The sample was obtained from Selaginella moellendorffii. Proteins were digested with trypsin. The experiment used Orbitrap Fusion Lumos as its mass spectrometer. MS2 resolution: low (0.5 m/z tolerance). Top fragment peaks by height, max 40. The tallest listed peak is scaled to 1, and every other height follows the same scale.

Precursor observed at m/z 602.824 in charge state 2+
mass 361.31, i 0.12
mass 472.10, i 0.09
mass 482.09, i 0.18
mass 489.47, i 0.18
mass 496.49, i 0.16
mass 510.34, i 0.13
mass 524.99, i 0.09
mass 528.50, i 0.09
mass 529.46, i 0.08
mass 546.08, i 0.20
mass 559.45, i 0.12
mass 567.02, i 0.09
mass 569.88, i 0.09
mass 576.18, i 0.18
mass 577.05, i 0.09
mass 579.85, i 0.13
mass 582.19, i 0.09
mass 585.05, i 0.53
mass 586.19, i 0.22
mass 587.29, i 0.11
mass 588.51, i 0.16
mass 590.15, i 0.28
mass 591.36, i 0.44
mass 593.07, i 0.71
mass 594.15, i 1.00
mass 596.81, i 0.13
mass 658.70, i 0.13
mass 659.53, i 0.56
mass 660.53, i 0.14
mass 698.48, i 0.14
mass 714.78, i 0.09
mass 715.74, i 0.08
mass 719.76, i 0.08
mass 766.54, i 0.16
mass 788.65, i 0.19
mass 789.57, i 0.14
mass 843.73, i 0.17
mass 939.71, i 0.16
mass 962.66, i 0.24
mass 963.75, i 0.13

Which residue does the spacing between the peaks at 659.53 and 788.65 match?
Taking the difference yields 129.12, in agreement with glutamate (E), residue mass 129.04.

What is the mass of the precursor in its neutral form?
1203.633 Da, i.e. (m/z − 1.00728) × 2.

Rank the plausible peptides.
ELSSEGLQITK
Chance of being right: 98%

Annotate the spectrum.
361.31 [y3] | 482.09 [y9^2] | 489.47 [y4] | 594.15 [precursor-18^2] | 659.53 [y6] | 660.53 [y6 M+1] | 698.48 [b7-18] | 788.65 [y7] | 962.66 [y9] | 963.75 [y9 M+1]